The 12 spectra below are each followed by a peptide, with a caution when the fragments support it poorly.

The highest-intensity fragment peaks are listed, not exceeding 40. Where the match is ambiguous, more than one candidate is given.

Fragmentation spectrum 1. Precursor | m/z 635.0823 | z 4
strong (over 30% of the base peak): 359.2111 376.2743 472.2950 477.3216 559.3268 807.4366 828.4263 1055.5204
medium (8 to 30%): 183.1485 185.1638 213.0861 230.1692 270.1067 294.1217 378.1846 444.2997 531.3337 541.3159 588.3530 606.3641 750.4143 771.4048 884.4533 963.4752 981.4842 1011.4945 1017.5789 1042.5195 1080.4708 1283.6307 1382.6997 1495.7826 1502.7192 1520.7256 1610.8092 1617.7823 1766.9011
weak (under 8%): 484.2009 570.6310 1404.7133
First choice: [+229.1629]-EISPDGVDLVLDPLGGSETK[+229.1629] and a calcium ion in place of two protons (+37.947 Da), position not fixed by the fragments (probable, 90%)
Precursor neutral mass: 2536.300 Da
What each peak is: int PD = 213.0861, intact tag = 230.1692, int PDG = 270.1067, b1 = 359.2111, y1 = 376.2743, a2 = 444.2997, b2 = 472.2950, y2 = 477.3216, int PDGVD = 484.2009, a3 = 531.3337, b3-H2O = 541.3159, b3 = 559.3268, y3-H2O = 588.3530, y3 = 606.3641, y5 = 750.4143, b5 = 771.4048, y6 = 807.4366, b6 = 828.4263, y17-NH3^2 = 981.4842, y8 = 1017.5789, b8 = 1042.5195, y10 = 1283.6307, y11 = 1382.6997, y12 = 1495.7826, b12-H2O = 1502.7192, b12 = 1520.7256, y13 = 1610.8092, b13 = 1617.7823, y15 = 1766.9011

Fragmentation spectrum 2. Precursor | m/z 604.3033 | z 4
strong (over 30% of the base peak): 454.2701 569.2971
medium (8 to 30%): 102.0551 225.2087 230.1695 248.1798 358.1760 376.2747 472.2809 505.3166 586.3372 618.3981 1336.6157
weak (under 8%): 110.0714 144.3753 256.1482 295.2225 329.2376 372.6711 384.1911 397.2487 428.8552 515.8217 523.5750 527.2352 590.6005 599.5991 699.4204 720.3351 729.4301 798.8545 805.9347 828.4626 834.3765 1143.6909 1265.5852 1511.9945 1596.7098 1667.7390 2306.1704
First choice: [+229.1629]-VQELEAQAEAMEAELEK[+229.1629] + a calcium ion in place of two protons (+37.947 Da) (site open) (probable, 90%)
Precursor neutral mass: 2413.184 Da
What each peak is: immonium E = 102.0551, intact tag = 230.1695, b1 = 329.2376, y1 = 376.2747, y2 = 505.3166, b3 = 586.3372, y3 = 618.3981, b4 = 699.4204, y4-H2O = 729.4301, b5 = 828.4626, b9 = 1265.5852, b10 = 1336.6157, b12 = 1596.7098, b13 = 1667.7390

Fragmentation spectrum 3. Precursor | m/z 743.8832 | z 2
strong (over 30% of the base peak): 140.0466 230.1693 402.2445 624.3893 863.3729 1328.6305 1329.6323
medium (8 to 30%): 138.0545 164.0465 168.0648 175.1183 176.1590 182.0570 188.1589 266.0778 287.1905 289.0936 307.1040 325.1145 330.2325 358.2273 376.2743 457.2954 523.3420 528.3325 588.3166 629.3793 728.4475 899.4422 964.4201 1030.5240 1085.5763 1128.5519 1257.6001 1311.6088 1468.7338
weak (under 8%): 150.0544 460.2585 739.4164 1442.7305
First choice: [+229.1629]-Q[+0.9840]TQC[+57.0215]DTFK[+229.1629] (likely, 70%); [+229.1629]-QTQ[+0.9840]C[+57.0215]DTFK[+229.1629] (unlikely, 15%)
The site of the modification is ambiguous.
Precursor neutral mass: 1485.752 Da
What each peak is (best match): intact tag = 230.1693, y1 = 376.2743, b2 = 460.2585, y2 = 523.3420, b3 = 588.3166, y3 = 624.3893, y4 = 739.4164, b5 = 863.3729, y5 = 899.4422, b6 = 964.4201, y7 = 1128.5519

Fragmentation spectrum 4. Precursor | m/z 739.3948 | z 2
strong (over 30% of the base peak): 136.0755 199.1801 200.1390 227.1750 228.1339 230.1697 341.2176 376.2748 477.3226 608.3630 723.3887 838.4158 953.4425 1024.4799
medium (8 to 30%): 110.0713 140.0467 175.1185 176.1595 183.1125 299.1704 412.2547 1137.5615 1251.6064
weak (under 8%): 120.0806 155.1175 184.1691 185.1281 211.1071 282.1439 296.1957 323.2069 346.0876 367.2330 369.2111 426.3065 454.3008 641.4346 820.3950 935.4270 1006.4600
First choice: LINLADDDMTK[+229.1629] (confident, 99%)
Bonds covered: 9 of 10; Precursor neutral mass: 1476.775 Da
What each peak is: int LA = 185.1281, a2 = 199.1801, int IN-CO = 200.1390, b2 = 227.1750, int IN = 228.1339, intact tag = 230.1697, int NLA = 299.1704, b3-H2O = 323.2069, b3 = 341.2176, int DDD = 346.0876, y1 = 376.2748, int INLA = 412.2547, a4 = 426.3065, b4 = 454.3008, y2 = 477.3226, y3 = 608.3630, y4 = 723.3887, y5 = 838.4158, y6-H2O = 935.4270, y6 = 953.4425, y7-H2O = 1006.4600, y7 = 1024.4799, y8 = 1137.5615, y9 = 1251.6064

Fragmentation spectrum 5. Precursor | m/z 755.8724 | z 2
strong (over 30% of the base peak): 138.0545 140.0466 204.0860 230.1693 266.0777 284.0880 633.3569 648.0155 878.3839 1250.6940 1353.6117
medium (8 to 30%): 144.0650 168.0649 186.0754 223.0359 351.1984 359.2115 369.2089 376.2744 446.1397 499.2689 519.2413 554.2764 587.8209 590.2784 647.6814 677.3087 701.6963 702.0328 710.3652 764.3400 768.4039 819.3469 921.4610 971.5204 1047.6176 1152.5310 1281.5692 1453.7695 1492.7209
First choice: [+229.1629]-EC[+57.0215]ASSNPC[+57.0215]K[+229.1629] (confident, 99%)
Bonds covered: 7 of 8; Precursor neutral mass: 1509.730 Da
What each peak is: intact tag = 230.1693, b1 = 359.2115, y1 = 376.2744, b2 = 519.2413, b3 = 590.2784, y3 = 633.3569, b4 = 677.3087, b5 = 764.3400, b6 = 878.3839, y6 = 921.4610, y8 = 1152.5310

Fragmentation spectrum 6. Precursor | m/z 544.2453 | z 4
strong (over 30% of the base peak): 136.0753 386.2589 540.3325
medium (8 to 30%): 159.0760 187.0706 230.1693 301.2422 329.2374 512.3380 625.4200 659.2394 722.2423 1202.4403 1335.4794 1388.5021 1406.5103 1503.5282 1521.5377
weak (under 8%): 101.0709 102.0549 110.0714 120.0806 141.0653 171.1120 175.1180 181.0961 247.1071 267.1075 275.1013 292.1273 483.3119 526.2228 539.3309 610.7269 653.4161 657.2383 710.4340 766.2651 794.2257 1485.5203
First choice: [+229.1629]-VGPGLGEYQYDHETIGGD with a calcium ion in place of two protons (+37.947 Da) (unlocalised) (possible, 40%)
Precursor neutral mass: 2172.952 Da
What each peak is: immonium Q = 101.0709, immonium E = 102.0549, immonium H = 110.0714, immonium Y = 136.0753, int GE-CO = 159.0760, int GL = 171.1120, int GE = 187.0706, intact tag = 230.1693, int YQ = 292.1273, a1 = 301.2422, b1 = 329.2374, b2 = 386.2589, b3 = 483.3119, a4 = 512.3380, b4 = 540.3325, a5 = 625.4200, b5 = 653.4161, y11-H2O^2 = 659.2394, b6 = 710.4340, y7 = 766.2651, y11 = 1335.4794, y13-H2O = 1503.5282, y13 = 1521.5377

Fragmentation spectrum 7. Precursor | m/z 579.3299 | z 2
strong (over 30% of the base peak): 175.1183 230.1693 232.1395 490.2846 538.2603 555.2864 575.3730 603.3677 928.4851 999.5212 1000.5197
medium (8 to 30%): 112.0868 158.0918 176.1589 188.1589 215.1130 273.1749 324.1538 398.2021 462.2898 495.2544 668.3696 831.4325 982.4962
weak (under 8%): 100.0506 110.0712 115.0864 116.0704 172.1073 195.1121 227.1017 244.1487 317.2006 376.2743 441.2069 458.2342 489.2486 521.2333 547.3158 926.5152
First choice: [+229.1629]-PYIPPEGR (confident, 99%)
Bonds covered: 6 of 7; Precursor neutral mass: 1156.645 Da
What each peak is: immonium R-NH3 = 112.0868, y1-NH3 = 158.0918, y1 = 175.1183, int PP = 195.1121, y2-NH3 = 215.1130, int PE = 227.1017, intact tag = 230.1693, y2 = 232.1395, int PPE = 324.1538, y4-NH3 = 441.2069, y4 = 458.2342, a2 = 462.2898, b2 = 490.2846, y5-NH3 = 538.2603, y5 = 555.2864, a3 = 575.3730, b3 = 603.3677, y6 = 668.3696, y7 = 831.4325, b6 = 926.5152

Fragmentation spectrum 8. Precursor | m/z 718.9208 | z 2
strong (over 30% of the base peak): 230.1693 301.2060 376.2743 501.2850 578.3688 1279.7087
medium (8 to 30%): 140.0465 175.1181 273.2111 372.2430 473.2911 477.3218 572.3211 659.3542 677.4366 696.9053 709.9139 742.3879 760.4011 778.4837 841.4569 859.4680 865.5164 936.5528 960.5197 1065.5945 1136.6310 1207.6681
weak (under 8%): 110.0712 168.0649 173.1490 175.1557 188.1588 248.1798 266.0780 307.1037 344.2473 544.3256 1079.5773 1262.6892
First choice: [+229.1629]-AAEASTVTTK[+229.1629] (confident, 99%)
Bonds covered: 9 of 9; Precursor neutral mass: 1435.827 Da
What each peak is: intact tag = 230.1693, a1 = 273.2111, b1 = 301.2060, a2 = 344.2473, b2 = 372.2430, y1 = 376.2743, a3 = 473.2911, y2 = 477.3218, b3 = 501.2850, a4 = 544.3256, b4 = 572.3211, y3 = 578.3688, b5 = 659.3542, y4 = 677.4366, prec-H2O^2 = 709.9139, b6-H2O = 742.3879, b6 = 760.4011, y5 = 778.4837, b7-H2O = 841.4569, b7 = 859.4680, y6 = 865.5164, y7 = 936.5528, b8 = 960.5197, y8 = 1065.5945, y9 = 1136.6310

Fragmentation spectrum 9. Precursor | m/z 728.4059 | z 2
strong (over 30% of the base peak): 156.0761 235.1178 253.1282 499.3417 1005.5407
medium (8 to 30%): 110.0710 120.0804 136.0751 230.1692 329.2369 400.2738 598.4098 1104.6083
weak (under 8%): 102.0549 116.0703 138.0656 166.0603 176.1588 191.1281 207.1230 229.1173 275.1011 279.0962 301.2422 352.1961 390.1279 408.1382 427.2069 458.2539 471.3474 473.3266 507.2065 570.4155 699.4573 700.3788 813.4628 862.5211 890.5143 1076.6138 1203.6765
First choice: [+229.1629]-VAVVEYDVVPH (confident, 99%)
Bonds covered: 9 of 10; Precursor neutral mass: 1454.797 Da
What each peak is: immonium E = 102.0549, immonium H = 110.0710, immonium Y = 136.0751, y1-H2O = 138.0656, y1 = 156.0761, int VE = 229.1173, intact tag = 230.1692, y2-H2O = 235.1178, y2 = 253.1282, int YD = 279.0962, a1 = 301.2422, b1 = 329.2369, y3 = 352.1961, int EYD-H2O = 390.1279, b2 = 400.2738, int EYD = 408.1382, a3 = 471.3474, b3 = 499.3417, int VEYD = 507.2065, a4 = 570.4155, b4 = 598.4098, a6 = 862.5211, b6 = 890.5143, b7 = 1005.5407, a8 = 1076.6138, b8 = 1104.6083, b9 = 1203.6765

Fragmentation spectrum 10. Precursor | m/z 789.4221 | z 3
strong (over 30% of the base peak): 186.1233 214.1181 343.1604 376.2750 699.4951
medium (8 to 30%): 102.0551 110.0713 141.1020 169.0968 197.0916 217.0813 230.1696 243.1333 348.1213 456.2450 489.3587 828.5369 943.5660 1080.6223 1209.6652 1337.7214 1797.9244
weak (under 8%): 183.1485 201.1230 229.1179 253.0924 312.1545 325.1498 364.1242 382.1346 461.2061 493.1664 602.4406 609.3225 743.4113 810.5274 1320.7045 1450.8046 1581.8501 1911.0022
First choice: NVELLSEMIQEHDEPILK[+229.1629] (confident, 99%)
Bonds covered: 15 of 17; Precursor neutral mass: 2365.244 Da
What each peak is: immonium E = 102.0551, immonium H = 110.0713, a2 = 186.1233, b2-NH3 = 197.0916, int LS = 201.1230, b2 = 214.1181, int SE = 217.0813, int VE = 229.1179, intact tag = 230.1696, int EL = 243.1333, int HD = 253.0924, b3-H2O = 325.1498, b3 = 343.1604, int SEM = 348.1213, int EHD-H2O = 364.1242, y1 = 376.2750, int EHD = 382.1346, b4 = 456.2450, int LSEM = 461.2061, y2 = 489.3587, y3 = 602.4406, y4 = 699.4951, y5-H2O = 810.5274, y5 = 828.5369, y6 = 943.5660, y7 = 1080.6223, y8 = 1209.6652, y9-NH3 = 1320.7045, y9 = 1337.7214, y10 = 1450.8046, y11 = 1581.8501, y13 = 1797.9244, y14 = 1911.0022

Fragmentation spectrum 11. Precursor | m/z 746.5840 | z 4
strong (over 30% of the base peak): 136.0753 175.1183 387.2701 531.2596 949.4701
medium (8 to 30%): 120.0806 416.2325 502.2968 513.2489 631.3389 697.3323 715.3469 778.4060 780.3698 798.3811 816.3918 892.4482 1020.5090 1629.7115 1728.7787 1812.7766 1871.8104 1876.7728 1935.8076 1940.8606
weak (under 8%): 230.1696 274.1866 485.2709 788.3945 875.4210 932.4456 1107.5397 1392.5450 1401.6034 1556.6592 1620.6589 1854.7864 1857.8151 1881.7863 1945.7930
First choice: [+229.1629]-ADDPSTYM[+15.9949]EVVEAANSAGNFEDLVR + a calcium ion in place of two protons (+37.947 Da) (site open) (probable, 90%)
Precursor neutral mass: 2982.307 Da
What each peak is: immonium F = 120.0806, immonium Y = 136.0753, y1 = 175.1183, intact tag = 230.1696, y2 = 274.1866, y3 = 387.2701, b2 = 416.2325, y4-NH3 = 485.2709, y4 = 502.2968, b3-H2O = 513.2489, b3 = 531.2596, y5 = 631.3389, b5-H2O = 697.3323, b5 = 715.3469, y6 = 778.4060, a6 = 788.3945, b6-H2O = 798.3811, b6 = 816.3918, y7-NH3 = 875.4210, y7 = 892.4482, y8-NH3 = 932.4456, y8 = 949.4701, y9 = 1020.5090, y10 = 1107.5397, b12-CH4SO = 1556.6592, b12 = 1620.6589, y15 = 1629.7115, y16 = 1728.7787, b15-CH4SO = 1812.7766, y17 = 1857.8151, b15 = 1876.7728, y18-CH4SO = 1940.8606, b16-H2O = 1945.7930

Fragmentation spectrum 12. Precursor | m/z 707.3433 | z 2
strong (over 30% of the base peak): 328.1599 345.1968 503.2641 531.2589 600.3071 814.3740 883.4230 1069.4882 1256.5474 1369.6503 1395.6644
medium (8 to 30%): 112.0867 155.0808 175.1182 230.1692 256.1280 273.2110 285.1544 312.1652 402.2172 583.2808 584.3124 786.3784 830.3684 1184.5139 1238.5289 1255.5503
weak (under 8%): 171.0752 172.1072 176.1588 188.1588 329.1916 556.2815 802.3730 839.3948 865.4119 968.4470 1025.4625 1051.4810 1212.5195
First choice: [+229.1629]-DGEPGEP[+15.9949]GTPGR (possible, 45%); [+229.1629]-DGEPGEPGTP[+15.9949]GR (unlikely, 20%)
The site of the modification is ambiguous.
Precursor neutral mass: 1412.672 Da
What each peak is (best match): immonium R-NH3 = 112.0867, int PG = 155.0808, int P[+15.9949]G = 171.0752, y1 = 175.1182, intact tag = 230.1692, int GTP = 256.1280, y3-NH3 = 312.1652, y3 = 329.1916, b1 = 345.1968, b2 = 402.2172, a3 = 503.2641, b3 = 531.2589, y6-NH3 = 583.2808, y6 = 600.3071, y8 = 786.3784, b6 = 814.3740, y9-H2O = 865.4119, y9 = 883.4230, y11-H2O = 1051.4810, y11 = 1069.4882

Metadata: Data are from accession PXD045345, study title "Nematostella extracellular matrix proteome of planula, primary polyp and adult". The sample was prepared from Nematostella vectensis. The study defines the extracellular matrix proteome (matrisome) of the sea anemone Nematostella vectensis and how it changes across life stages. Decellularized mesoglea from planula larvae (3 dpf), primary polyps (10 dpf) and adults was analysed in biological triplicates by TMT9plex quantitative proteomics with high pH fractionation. For digestion, trypsin was used. Source instrument: Q Exactive.